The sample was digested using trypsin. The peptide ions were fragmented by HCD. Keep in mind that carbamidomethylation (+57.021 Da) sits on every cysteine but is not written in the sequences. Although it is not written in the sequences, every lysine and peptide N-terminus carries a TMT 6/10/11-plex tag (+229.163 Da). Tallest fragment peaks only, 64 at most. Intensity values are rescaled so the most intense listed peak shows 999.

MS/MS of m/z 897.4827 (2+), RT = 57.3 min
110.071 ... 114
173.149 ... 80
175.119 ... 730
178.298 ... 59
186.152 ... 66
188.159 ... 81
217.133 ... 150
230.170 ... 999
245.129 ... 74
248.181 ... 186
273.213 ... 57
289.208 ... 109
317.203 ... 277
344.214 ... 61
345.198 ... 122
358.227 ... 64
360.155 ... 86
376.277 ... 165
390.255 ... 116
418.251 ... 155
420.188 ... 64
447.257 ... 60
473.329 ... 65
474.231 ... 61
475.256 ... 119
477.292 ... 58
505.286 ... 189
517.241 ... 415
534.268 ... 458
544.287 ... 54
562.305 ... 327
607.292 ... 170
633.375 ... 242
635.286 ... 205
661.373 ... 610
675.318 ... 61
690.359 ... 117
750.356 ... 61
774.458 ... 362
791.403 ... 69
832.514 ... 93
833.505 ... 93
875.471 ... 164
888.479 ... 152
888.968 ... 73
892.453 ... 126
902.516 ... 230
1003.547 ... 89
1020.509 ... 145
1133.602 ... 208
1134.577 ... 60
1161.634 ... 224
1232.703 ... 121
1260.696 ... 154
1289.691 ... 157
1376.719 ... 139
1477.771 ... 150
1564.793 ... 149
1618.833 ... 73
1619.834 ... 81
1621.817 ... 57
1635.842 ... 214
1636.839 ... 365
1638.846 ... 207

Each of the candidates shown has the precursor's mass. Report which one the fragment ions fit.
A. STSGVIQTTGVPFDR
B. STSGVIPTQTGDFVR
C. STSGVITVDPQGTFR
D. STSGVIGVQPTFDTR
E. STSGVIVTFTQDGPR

Option A. Matched b and y ions: 19 for A, 13 for B, 13 for C, 13 for D and 13 for E.

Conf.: secure, 99%
Fragment assignments:
  175.119 y1
  217.133 int PF-CO
  230.170 cleaved tag
  245.129 int PF
  289.208 a1
  317.203 b1
  360.155 int PFD
  390.255 a2
  418.251 b2
  420.188 y3-NH3
  477.292 a3
  505.286 b3
  517.241 y4-NH3
  534.268 y4
  562.305 b4
  633.375 a5
  661.373 b5
  690.359 y6
  774.458 b6
  791.403 y7
  888.479 prec-H2O²⁺
  888.968 prec-NH3²⁺
  892.453 y8
  902.516 b7
  1020.509 y9
  1133.602 y10
  1161.634 b10
  1232.703 a11
  1260.696 b11
  1289.691 y12
  1376.719 y13
  1477.771 y14